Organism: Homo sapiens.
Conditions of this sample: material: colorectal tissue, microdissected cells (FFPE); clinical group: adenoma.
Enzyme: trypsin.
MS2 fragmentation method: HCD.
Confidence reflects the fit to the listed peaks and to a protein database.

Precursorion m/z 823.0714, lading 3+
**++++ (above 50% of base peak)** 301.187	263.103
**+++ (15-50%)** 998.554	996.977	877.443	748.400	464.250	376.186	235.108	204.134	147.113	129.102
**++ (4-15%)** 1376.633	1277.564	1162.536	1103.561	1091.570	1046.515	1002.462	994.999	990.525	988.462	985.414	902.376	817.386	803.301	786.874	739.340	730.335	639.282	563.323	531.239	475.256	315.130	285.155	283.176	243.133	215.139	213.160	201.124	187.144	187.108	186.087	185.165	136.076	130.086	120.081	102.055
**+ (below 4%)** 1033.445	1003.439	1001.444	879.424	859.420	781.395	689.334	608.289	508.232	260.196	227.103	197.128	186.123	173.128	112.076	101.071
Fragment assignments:
* 301.19 = y3
* 263.10 = b2
* 376.19 = b3
* 235.11 = a2
* 464.25 = y4
* 748.40 = y7
* 877.44 = y8
* 996.98 = y18^2
* 147.11 = y1
* 129.10 = y1-H2O
* 204.13 = y2
* 136.08 = imm Y
* 215.14 = int. TL
* 1046.52 = y19^2
* 120.08 = imm F
* 185.17 = int. LV-CO
* 730.34 = b13-H2O^2
* 990.53 = y9
* 1376.63 = b12
* 187.14 = int. TL-CO
* 739.34 = b13^2
* 639.28 = b11^2
* 1277.56 = b11
* 1091.57 = y10
* 475.26 = b4
* 130.09 = y1-NH3
* 186.09 = int. GQ
* 201.12 = int. VT
* 243.13 = int. LE
* 285.16 = int. VGQ
* 102.06 = imm E
* 213.16 = int. LV
* 563.32 = y5
* 988.46 = y18-NH3^2
* 283.18 = y3-H2O
* 187.11 = y2-NH3
* 817.39 = precursor-NH3^3
* 1162.54 = b10
* 315.13 = int. EGQ
* 786.87 = b14-H2O^2
* 173.13 = int. VT-CO
* 186.12 = y2-H2O
* 101.07 = imm Q
* 197.13 = int. TL-H2O
Sequence: DFLVGQDRC[+57.0215]ADVTLEGQVYPGK (very strong)
Elemental formula: C107H167N29O36S
Protein: LRP chaperone MESD (MESD, Q14696)
Residues: 172-193
Species: Homo sapiens
Measured neutral mass: 2466.192 Da